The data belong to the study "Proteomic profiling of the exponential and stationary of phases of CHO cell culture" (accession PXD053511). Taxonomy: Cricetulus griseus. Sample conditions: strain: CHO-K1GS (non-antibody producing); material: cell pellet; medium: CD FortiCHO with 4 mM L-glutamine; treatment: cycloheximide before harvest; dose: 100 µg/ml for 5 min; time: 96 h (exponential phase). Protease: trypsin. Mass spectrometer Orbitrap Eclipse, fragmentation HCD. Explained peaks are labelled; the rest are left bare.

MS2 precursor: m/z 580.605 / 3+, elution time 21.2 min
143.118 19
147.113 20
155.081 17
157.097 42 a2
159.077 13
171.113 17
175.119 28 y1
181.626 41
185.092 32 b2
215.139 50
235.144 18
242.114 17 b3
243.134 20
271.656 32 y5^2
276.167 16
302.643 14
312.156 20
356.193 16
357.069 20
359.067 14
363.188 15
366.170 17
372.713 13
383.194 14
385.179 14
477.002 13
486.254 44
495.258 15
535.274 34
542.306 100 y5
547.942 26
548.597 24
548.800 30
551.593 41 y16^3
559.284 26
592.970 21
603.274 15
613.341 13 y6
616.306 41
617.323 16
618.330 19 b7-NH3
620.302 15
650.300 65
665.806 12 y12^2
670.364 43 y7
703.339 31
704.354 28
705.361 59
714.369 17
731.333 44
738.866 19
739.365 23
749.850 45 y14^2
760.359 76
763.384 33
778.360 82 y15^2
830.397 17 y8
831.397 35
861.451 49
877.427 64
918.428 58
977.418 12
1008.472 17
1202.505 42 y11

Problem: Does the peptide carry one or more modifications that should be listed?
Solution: Yes, it carries carbamidomethylation on C9 and carbamidomethylation on C10.

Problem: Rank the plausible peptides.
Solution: SPGPAKPDC[Carbamidomethyl]C[Carbamidomethyl]GAPNGVR - firm
Probably mixed in: SKGESNQMNLDTASEK [z=3] - 147.113: y1; 363.188: y3; 535.274: y5; 603.274: b6; 650.300: y6; 731.333: b7; 763.384: y7; 877.427: y8; 1008.472: y9